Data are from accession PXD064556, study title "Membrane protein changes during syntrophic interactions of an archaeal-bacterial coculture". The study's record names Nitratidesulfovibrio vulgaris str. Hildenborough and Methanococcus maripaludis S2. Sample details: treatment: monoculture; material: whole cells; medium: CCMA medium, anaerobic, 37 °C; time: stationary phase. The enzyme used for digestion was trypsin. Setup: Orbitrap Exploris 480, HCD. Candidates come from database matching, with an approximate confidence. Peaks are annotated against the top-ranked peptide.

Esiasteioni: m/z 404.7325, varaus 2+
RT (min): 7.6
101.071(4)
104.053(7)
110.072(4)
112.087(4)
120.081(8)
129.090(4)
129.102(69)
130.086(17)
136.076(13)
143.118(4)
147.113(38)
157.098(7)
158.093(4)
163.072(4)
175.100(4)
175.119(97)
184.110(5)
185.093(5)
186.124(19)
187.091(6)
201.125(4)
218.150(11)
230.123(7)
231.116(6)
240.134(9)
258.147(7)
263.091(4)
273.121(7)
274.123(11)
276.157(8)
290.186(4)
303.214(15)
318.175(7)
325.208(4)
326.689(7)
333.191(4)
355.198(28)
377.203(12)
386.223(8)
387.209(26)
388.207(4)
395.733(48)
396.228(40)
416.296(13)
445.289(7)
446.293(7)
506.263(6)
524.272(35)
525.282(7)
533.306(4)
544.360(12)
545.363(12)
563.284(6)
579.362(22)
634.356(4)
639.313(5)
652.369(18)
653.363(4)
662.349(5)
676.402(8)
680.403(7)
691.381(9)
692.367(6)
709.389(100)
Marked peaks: 120.081: Imm-F, 129.102: a(2), 130.086: y(1)-NH3, 147.113: y(1), 157.098: b(2), 186.124: GK internal, 258.147: y(2)-H2O, 276.157: y(2), 318.175: y(5)-NH3 2+, 326.689: y(5) 2+, 333.191: GKF internal, 355.198: y(6) 2+, 377.203: y(3), 395.733: precursor-H2O 2+, 506.263: y(4)-H2O, 524.272: y(4), 533.306: b(5), 634.356: y(5)-H2O, 652.369: y(5), 662.349: b(6), 691.381: y(6)-H2O, 692.367: y(6)-NH3, 709.389: y(6)
ID: VGKFTEK
ID confidence: high, 99%
Chemical formula: C37H61N9O11 | Precursor error: +1.7 ppm | Matched intensity: 52% | Backbone bonds with an ion: 6 of 6 | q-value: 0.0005 | Measured neutral mass: 807.450 Da | Stretches of unproven order: none